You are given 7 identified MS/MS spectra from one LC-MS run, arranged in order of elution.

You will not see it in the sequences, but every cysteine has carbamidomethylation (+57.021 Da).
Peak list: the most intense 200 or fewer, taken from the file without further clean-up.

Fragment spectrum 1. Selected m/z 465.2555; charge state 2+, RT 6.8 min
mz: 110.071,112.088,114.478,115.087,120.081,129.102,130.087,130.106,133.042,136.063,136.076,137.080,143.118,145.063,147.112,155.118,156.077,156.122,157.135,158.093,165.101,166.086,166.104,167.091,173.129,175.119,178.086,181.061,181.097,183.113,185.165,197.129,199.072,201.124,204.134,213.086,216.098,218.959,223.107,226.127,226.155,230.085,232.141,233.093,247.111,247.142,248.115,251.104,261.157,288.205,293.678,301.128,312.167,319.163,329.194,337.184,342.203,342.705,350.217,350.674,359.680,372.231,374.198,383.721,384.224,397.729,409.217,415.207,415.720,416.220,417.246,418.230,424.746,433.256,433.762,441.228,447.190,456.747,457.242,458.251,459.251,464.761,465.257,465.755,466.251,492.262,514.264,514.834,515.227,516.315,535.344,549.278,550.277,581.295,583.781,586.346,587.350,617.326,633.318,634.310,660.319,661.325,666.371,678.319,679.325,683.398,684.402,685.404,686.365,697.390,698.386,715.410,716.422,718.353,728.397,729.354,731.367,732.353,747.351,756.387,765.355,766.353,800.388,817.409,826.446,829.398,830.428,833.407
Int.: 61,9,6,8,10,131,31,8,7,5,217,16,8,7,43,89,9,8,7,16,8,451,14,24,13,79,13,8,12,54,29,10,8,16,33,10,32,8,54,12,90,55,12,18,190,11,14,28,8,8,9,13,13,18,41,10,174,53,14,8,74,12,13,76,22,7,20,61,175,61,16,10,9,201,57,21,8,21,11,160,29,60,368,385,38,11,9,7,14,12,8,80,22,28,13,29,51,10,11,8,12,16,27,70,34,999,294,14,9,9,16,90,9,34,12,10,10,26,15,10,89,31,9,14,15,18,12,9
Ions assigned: immonium R-NH3 = 112.09, y1-NH3 = 158.09, y1 = 175.12, b2-CH4SO = 183.11, int PK = 226.16, b2 = 247.11, b2 isotope = 248.12, y4++ = 293.68, y5++ = 342.20, y5++ isotope = 342.71, y6-CH4SO++ = 383.72, y6-CH4SO++ isotope = 384.22, y6++ = 415.72, y6++ isotope = 416.22, prec-CH4SO++ = 433.26, prec-CH4SO++ isotope = 433.76, y3-NH3 = 441.23, y3 = 458.25, y3 isotope = 459.25, prec++ = 465.26, prec++ isotope = 465.76, y4 = 586.35, y5-NH3 = 666.37, y5 = 683.40, y5 isotope = 684.40, y5 2nd isotope = 685.40, y6 = 830.43
Call: VM[Oxidation]PKPWR
Conf.: 99%
Alternatives: none in contention
Bond coverage: 5 of 6
Order not shown by the fragments: P5-W6
Probable co-eluting peptide: YSEGYPGR (2+), giving y2 = 232.14, b2 = 251.10, y3 = 329.19, y5 = 549.28, y6 = 678.32, y7 = 765.36

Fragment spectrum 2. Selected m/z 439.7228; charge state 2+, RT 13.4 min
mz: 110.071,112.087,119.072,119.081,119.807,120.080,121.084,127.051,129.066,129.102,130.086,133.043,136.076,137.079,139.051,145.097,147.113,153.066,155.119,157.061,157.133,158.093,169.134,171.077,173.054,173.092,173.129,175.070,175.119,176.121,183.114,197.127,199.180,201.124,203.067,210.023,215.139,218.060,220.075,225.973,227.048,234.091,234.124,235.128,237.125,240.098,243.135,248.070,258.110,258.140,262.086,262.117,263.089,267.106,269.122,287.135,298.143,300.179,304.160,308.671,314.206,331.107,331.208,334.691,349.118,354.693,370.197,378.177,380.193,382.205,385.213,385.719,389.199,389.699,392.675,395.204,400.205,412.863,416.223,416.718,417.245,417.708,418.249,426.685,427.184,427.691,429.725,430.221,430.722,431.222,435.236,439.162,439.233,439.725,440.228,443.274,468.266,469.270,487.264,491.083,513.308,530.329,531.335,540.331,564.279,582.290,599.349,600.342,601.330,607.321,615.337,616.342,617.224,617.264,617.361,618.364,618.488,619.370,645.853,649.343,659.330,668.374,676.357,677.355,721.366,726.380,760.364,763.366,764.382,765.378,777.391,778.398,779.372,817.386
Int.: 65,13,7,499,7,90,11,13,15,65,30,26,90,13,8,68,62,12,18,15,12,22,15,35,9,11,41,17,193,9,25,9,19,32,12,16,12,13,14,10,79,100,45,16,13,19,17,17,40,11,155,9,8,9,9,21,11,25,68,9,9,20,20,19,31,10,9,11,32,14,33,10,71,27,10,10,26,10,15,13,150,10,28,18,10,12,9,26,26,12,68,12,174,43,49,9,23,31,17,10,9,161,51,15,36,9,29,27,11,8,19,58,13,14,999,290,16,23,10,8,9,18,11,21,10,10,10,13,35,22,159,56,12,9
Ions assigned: immonium R-NH3 = 112.09, immonium C(cam) = 133.04, y1-NH3 = 158.09, int SL-CO = 173.13, y1 = 175.12, y1 isotope = 176.12, int SL-H2O = 183.11, int SL = 201.12, int LE-CO = 215.14, int CS-CO = 220.08, a2 = 234.09, int LE = 243.14, int CS = 248.07, b2 = 262.09, b2 isotope = 263.09, y2-NH3 = 287.14, y5-H2O++ = 300.18, y2 = 304.16, int SLL = 314.21, b3-H2O = 331.11, b3 = 349.12, y6-H2O++ = 380.19, y6++ = 389.20, y6++ isotope = 389.70, y3 = 417.25, y3 isotope = 418.25, prec++ = 439.73, y4-NH3 = 513.31, y4 = 530.33, y4 isotope = 531.34, y5-H2O = 599.35, y5 = 617.36, y5 isotope = 618.36, y5 2nd isotope = 619.37, y6-NH3 = 760.36, y6 = 777.39, y6 isotope = 778.40
Call: TCSLLER
Conf.: 99%
Alternatives: none in contention
Bond coverage: 6 of 6
Protein match: Aspartyl/asparaginyl beta-hydroxylase-like (LOC118290937, A0A8D3D792)
Position in protein: 922-928
Order not shown by the fragments: none

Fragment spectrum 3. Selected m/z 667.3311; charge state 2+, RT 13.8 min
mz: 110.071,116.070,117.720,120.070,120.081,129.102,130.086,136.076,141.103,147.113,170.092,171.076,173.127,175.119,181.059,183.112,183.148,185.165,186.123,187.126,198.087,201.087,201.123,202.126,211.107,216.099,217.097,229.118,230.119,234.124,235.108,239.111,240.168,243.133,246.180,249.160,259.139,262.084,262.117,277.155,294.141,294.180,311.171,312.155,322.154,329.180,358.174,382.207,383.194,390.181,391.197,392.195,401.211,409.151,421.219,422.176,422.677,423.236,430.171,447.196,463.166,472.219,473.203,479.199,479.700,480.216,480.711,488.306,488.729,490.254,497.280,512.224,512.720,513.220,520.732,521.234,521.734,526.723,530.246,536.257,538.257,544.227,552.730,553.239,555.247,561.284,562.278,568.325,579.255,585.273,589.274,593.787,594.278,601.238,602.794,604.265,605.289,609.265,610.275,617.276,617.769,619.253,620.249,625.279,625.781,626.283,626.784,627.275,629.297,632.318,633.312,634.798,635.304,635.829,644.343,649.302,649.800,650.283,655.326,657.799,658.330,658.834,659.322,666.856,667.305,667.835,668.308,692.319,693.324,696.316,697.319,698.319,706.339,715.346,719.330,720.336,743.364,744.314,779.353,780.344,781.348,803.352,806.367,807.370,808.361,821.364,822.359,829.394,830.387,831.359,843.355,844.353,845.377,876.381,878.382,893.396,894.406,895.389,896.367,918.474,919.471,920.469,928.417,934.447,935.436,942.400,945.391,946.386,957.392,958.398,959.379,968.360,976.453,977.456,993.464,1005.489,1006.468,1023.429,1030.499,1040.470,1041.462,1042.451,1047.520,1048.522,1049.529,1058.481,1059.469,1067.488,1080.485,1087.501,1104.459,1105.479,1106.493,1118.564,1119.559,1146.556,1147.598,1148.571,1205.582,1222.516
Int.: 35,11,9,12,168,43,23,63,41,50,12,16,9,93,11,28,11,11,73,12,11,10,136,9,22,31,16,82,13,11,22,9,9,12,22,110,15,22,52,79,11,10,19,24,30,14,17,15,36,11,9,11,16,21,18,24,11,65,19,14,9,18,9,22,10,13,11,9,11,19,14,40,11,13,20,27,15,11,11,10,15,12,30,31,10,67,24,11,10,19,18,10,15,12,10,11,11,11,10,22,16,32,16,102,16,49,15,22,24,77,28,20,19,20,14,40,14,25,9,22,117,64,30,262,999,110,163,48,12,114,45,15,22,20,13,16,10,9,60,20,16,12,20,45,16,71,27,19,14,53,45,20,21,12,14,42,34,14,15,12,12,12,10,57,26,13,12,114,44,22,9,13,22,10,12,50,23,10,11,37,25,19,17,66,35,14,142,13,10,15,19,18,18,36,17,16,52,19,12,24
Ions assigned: y1-H2O = 129.10, y1-NH3 = 130.09, y1 = 147.11, b2-H2O = 198.09, b2 = 216.10, y7-H2O++ = 294.14, b3-H2O = 311.17, b3-NH3 = 312.16, b3 = 329.18, b4-H2O = 382.21, b4-NH3 = 383.19, y6 = 490.25, y7 = 605.29, prec-H2O++ = 658.33, prec-H2O++ isotope = 658.83, y8 = 692.32, y8 isotope = 693.32, y9-H2O = 803.35, y9 = 821.36, y10 = 934.45, y11 = 1005.49, y12 = 1118.56, y12 isotope = 1119.56, y13 = 1205.58
Call: QSLALESDGAGGTK
Conf.: 99%
Alternatives: none in contention
Bond coverage: 9 of 13
Order not shown by the fragments: G9-T13

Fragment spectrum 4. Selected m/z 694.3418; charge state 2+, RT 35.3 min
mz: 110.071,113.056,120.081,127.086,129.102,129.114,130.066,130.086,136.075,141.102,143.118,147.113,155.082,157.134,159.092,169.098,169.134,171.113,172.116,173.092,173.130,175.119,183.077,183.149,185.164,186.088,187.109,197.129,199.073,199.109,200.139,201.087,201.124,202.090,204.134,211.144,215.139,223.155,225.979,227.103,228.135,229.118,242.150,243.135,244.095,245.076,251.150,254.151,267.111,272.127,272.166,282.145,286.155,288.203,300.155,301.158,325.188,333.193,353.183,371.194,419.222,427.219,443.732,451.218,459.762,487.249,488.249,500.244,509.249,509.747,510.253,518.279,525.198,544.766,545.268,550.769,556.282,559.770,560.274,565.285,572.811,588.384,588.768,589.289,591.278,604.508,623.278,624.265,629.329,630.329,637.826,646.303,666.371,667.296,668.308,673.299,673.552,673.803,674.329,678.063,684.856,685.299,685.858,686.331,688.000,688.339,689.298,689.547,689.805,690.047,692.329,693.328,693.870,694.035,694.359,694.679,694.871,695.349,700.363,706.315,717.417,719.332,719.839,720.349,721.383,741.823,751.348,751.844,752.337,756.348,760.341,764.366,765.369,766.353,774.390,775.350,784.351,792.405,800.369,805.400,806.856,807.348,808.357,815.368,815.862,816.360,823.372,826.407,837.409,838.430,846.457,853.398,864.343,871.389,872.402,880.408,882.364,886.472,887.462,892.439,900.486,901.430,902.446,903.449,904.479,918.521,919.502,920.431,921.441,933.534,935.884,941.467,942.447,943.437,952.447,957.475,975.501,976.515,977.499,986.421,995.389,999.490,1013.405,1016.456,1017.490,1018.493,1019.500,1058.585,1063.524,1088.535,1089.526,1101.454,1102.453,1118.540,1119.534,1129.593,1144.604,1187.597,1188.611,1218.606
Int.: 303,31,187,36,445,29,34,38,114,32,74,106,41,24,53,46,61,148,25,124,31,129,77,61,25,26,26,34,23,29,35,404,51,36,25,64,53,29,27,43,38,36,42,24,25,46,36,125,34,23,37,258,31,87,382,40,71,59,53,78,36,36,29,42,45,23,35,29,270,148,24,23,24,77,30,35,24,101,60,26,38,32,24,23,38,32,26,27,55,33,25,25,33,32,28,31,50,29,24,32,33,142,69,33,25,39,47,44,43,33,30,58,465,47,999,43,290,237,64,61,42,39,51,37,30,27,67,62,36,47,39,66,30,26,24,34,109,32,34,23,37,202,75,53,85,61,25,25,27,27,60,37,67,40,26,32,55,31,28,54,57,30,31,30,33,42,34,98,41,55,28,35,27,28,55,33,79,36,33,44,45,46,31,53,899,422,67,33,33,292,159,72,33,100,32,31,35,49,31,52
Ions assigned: y1-H2O = 129.10, y1-NH3 = 130.09, int AP-CO = 141.10, int AV-CO = 143.12, y1 = 147.11, immonium W = 159.09, int AP = 169.10, int AV = 171.11, int AV isotope = 172.12, a2 = 173.09, b2-H2O = 183.08, int PL-CO = 183.15, int LT-H2O = 197.13, b2 = 201.09, b2 isotope = 202.09, int PL = 211.14, int LT = 215.14, int AVA = 242.15, int DE = 245.08, b3-H2O = 282.15, b3 = 300.16, b3 isotope = 301.16, y2 = 333.19, b4-H2O = 353.18, b4 = 371.19, int PLTD = 427.22, y8-H2O++ = 500.24, y8++ = 509.25, y8++ isotope = 509.75, y8++ 2nd isotope = 510.25, y9++ = 544.77, y9++ isotope = 545.27, y4 = 591.28, y6 = 807.35, y6 isotope = 808.36, y7 = 920.43, y7 isotope = 921.44, y8-H2O = 999.49, y8 = 1017.49, y8 isotope = 1018.49, y8 2nd isotope = 1019.50, y9 = 1088.54, y10 = 1187.60
Call: EAVAPLTDEEWK
Conf.: 99%
Alternatives: none in contention
Bond coverage: 8 of 11
Order not shown by the fragments: E1-A2, T7-D8

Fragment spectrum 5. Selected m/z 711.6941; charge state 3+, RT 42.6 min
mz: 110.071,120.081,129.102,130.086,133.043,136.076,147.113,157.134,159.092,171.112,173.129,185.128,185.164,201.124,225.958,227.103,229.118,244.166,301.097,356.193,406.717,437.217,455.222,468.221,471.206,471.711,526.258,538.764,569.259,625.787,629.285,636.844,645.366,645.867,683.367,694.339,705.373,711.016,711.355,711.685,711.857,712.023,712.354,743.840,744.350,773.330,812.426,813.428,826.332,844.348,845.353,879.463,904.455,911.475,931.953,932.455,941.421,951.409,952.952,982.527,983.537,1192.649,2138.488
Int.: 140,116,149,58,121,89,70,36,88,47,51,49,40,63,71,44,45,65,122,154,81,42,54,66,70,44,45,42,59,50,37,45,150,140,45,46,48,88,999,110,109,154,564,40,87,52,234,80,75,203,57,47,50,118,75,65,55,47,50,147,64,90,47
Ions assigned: y1-H2O = 129.10, y1-NH3 = 130.09, immonium C(cam) = 133.04, y1 = 147.11, int LA-CO = 157.13, int AV = 171.11, int VT-CO = 173.13, int LA = 185.13, int VT = 201.12, int PE = 227.10, int LD = 229.12, y2 = 244.17, b3-H2O = 301.10, y6++ = 356.19, y7++ = 406.72, int PNQQ = 468.22, y12-NH3++ = 636.84, y12++ = 645.37, y12++ isotope = 645.87, y7 = 812.43, y7 isotope = 813.43, b8-H2O = 826.33, b8 = 844.35, b8 isotope = 845.35, y9 = 982.53, y9 isotope = 983.54
Call: ASCPELDAPPLAVTPNQQPK
Conf.: 90%
Alternatives: none in contention
Bond coverage: 6 of 19
Order not shown by the fragments: A1-A8, P9-L11, A12-V13, P15-Q18

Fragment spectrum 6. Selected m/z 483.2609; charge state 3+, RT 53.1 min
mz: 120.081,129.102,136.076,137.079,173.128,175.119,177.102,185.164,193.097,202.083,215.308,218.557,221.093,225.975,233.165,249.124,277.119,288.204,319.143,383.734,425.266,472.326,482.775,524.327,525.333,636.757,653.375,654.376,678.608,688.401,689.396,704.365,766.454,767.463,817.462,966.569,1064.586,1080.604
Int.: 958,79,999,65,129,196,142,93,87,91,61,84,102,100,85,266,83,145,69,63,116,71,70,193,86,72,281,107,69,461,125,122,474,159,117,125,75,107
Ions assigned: immonium F = 120.08, immonium Y = 136.08, immonium Y isotope = 137.08, y1 = 175.12, a2 = 193.10, int NS = 202.08, b2 = 221.09, y2 = 288.20, int GFN = 319.14, y6++ = 383.73, y3 = 425.27, y4 = 524.33, y4 isotope = 525.33, y5 = 653.38, y5 isotope = 654.38, y6 = 766.45, y6 isotope = 767.46, y8 = 966.57, y9 = 1080.60
Call: YGFNSILEVHIR
Conf.: 99%
Alternatives: none in contention
Bond coverage: 9 of 11
Order not shown by the fragments: Y1-G2, S5-I6

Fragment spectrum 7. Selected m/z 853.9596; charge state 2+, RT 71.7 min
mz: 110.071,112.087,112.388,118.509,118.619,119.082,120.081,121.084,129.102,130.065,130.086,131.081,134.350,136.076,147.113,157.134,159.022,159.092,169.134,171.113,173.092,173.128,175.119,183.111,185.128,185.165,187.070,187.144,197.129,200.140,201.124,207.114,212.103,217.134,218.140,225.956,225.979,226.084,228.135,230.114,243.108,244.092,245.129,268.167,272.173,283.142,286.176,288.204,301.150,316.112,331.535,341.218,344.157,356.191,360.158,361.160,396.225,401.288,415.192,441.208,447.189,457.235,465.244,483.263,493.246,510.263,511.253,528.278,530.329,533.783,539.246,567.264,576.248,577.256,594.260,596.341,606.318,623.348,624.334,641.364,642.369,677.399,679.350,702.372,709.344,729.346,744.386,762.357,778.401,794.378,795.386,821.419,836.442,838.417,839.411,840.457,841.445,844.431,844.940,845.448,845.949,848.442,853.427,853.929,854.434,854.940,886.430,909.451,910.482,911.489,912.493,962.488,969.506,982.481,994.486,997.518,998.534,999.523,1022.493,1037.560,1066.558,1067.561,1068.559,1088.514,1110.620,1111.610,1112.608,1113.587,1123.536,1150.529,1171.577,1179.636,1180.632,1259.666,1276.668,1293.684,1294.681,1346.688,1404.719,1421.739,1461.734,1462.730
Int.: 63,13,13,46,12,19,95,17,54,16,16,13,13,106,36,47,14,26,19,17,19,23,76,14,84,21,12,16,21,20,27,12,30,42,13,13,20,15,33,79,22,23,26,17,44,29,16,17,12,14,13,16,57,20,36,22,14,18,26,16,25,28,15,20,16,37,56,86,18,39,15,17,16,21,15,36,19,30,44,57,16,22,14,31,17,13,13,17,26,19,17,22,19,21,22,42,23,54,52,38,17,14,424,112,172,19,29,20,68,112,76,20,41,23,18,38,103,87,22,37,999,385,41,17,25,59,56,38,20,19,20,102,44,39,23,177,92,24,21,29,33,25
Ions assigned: immonium R-NH3 = 112.09, immonium F = 120.08, immonium F isotope = 121.08, immonium Y = 136.08, a2 = 157.13, int AT = 173.09, y1 = 175.12, b2 = 185.13, int NL-CO = 200.14, int TQ-H2O = 212.10, int NL = 228.14, int TQ = 230.11, int QN = 243.11, b3-H2O = 268.17, int ATQ-H2O = 283.14, b3 = 286.18, y2 = 288.20, int ATQ = 301.15, int TQN = 344.16, int QNL = 356.19, b4-H2O = 396.23, y3 = 401.29, int ATQN = 415.19, b5-H2O = 510.26, b5-NH3 = 511.25, b5 = 528.28, y4 = 530.33, y8++ = 533.78, b6-H2O = 623.35, b6-NH3 = 624.33, b6 = 641.36, b6 isotope = 642.37, y5 = 677.40, y11-H2O++ = 702.37, y6 = 840.46, y7 = 969.51, y8 = 1066.56, y8 isotope = 1067.56, y8 2nd isotope = 1068.56, y9 = 1179.64, y9 isotope = 1180.63, y10-NH3 = 1276.67, y10 = 1293.68, y10 isotope = 1294.68, y11-NH3 = 1404.72, y11 = 1421.74
Call: IATQNLPEYFELLR
Conf.: 99%
Alternatives: none in contention
Bond coverage: 12 of 13
Order not shown by the fragments: I1-A2

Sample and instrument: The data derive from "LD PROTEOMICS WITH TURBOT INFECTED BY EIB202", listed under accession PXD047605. The biological source of the sample is Scophthalmus maximus. The sample: material: liver lipid droplets; time: 48 hours post-injection; treatment: PBS injection (control). Proteolysis was carried out with trypsin. Run on Q Exactive HF, fragmented with HCD.